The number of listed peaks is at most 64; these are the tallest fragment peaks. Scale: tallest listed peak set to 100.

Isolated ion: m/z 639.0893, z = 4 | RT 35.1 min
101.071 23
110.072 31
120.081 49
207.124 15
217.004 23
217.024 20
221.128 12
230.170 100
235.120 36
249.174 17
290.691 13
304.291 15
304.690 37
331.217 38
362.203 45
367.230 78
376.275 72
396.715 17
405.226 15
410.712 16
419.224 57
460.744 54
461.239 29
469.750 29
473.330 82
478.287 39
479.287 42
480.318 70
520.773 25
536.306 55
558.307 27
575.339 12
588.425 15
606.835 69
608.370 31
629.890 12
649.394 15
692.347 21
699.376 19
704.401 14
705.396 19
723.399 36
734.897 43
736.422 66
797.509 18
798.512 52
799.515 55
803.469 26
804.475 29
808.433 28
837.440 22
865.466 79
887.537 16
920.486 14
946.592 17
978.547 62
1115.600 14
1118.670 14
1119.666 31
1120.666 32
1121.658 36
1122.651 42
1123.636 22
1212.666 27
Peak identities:
376.28	y1 +K(tmt)
536.31	y2 +C(cam)
649.39	y3 +L
736.42	y4 +S
865.47	y5 +E
978.55	y6 +L
1115.60	y7 +H
558.31	y7²⁺
1212.67	y8 +P
606.84	y8²⁺
699.38	y10²⁺ +AN
734.90	y11²⁺ +A
808.43	y12²⁺ +F
367.23	b1 +(tmt)-H
480.32	b2 +L
608.37	b3 +Q
304.69	b3²⁺
723.40	b4 +D
362.20	b4²⁺
837.44	b5 +N
419.22	b5²⁺
469.75	b6²⁺ +T
705.40	b4-H2O
410.71	b5-NH3²⁺
920.49	b6-H2O
460.74	b6-H2O²⁺
461.24	b6-NH3²⁺
207.12	internal PH-CO
235.12	internal PH
101.07	Imm-Q
110.07	Imm-H
120.08	Imm-F
230.17	tag ion
Likeliest peptide: (tmt)-HLQDNTFAANPHLESLC(cam)K(tmt)
Assignment confidence: high, 99%
Modifications: a TMT 6/10/11-plex tag on the N-terminus, carbamidomethylation on C17 and a TMT 6/10/11-plex tag on K18
Monoisotopic mass: 2552.3211 Da
Precursor error: +2.7 ppm
Matched intensity: 62%
Bonds covered: 16 of 17
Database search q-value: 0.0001
Order taken from the database: A9-N10

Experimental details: The sample was prepared from Rattus norvegicus. Sample conditions: material: adenohypophysis; multiplexed conditions: negative control and GnRH (gonadorelin) treated. Digestion: trypsin. The instrument in this experiment was Q Exactive HF; ions were fragmented by HCD.